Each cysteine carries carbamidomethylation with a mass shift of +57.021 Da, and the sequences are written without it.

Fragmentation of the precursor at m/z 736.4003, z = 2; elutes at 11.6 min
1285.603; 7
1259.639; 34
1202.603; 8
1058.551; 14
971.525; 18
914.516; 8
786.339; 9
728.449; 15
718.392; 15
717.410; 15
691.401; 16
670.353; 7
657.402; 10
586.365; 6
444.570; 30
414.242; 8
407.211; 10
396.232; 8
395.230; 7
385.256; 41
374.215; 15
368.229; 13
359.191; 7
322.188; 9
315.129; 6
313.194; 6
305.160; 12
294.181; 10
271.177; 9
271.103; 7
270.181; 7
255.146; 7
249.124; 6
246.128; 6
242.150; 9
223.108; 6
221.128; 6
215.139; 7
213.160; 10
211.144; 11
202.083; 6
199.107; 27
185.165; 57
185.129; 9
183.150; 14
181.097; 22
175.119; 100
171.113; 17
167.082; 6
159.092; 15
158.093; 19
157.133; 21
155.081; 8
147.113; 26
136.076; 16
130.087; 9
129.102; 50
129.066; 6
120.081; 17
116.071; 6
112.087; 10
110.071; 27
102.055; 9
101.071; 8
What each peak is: 175.119 = y1, 374.215 = y3, 586.365 = y5, 657.402 = y6, 728.449 = y7, 914.516 = y9, 971.525 = y10, 1058.551 = y11, 1202.603 = y13, 1259.639 = y14, 213.160 = b2, 270.181 = b3, 414.242 = b5, 158.093 = y1-NH3, 396.232 = b5-H2O, 185.165 = a2, 202.083 = internal-GGS, 315.129 = internal-GGEA, 101.071 = Imm-Q, 102.055 = Imm-E, 112.087 = Imm-R-NH3
Suggested sequence: IVGGSSGGEAALVAQR
ID confidence: very high, 99%
Competing matches: none found
Modified residues: none | Theoretical neutral mass: 1470.7791 Da | Backbone bonds with an ion: 10 of 15 | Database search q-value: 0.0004

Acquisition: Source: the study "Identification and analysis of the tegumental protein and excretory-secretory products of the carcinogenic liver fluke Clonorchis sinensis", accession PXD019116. The study's record names Rattus norvegicus and Clonorchis sinensis. Proteome characterisation of adult Clonorchis sinensis liver flukes, a carcinogenic parasite, to find excretory-secretory products, tegument proteins and outer surface proteins. Three fractions were each analysed once: 6-h culture supernatant, sequentially extracted tegument, and surface-biotinylated proteins purified by streptavidin. Experimental condition: time: adult stage. Digestion was done with trypsin. Spectra were acquired on LTQ Orbitrap Elite.